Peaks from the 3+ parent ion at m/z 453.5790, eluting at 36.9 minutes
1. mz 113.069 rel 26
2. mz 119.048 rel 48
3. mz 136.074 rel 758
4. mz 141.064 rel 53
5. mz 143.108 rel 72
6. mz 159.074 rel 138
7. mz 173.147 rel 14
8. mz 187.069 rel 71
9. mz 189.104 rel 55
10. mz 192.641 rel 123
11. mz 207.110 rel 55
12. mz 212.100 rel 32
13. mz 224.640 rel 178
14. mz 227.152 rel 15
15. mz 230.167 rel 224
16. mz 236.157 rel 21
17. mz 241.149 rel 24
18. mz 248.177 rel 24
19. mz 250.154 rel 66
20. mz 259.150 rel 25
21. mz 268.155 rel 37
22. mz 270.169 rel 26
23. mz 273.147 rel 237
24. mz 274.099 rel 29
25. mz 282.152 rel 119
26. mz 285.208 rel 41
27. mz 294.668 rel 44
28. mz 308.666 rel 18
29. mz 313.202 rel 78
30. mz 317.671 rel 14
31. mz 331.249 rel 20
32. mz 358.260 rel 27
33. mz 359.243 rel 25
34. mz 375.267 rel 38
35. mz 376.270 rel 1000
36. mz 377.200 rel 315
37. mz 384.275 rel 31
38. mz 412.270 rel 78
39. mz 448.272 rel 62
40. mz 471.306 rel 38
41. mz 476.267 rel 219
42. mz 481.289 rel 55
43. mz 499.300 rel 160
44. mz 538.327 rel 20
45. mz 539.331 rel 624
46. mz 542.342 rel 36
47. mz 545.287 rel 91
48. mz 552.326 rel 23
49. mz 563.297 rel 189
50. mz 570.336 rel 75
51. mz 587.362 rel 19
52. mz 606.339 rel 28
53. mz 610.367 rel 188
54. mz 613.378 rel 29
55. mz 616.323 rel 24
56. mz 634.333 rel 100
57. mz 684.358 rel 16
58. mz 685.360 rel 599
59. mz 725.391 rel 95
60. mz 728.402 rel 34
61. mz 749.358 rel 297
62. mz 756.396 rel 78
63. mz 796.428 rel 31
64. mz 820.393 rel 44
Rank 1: [+229.1629]-M[+15.9949]VSADAYK[+229.1629]
Confidence: almost certain, 99%
Elemental formula: C54[13C]8H101N11[15N]2O18S; Error: -12.2 ppm; Intensity explained: 77%; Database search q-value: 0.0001; From protein: 2',3'-cyclic-nucleotide 3'-phosphodiesterase (Cnp, P16330); Residues: 80-87; Observed mass: 1357.715 Da
Peak identities:
376.270,y1
539.331,y2
270.169,y2^2
610.367,y3
725.391,y4
796.428,y5
377.200,b1
476.267,b2
563.297,b3
634.333,b4
749.358,b5
820.393,b6
358.260,y1-H2O
359.243,y1-NH3
412.270,b2-CH4SO
499.300,b3-CH4SO
545.287,b3-H2O
570.336,b4-CH4SO
616.323,b4-H2O
685.360,b5-CH4SO
756.396,b6-CH4SO
448.272,a2
606.339,a4
141.064,int. SA-H2O
159.074,int. SA
187.069,int. AD
274.099,int. SAD
136.074,imm Y
230.167,tag ion

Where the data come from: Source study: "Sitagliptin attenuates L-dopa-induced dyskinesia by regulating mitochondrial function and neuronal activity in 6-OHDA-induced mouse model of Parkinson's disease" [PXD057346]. The sample was taken from Mus musculus. Sample conditions: run type: fraction series; material: striatum; mixed conditions: vehicle + L-dopa and sitagliptin + L-dopa; fraction: fraction 01. Digested with trypsin. The peptide ions were fragmented by HCD; the mass spectrometer was Orbitrap Exploris 240.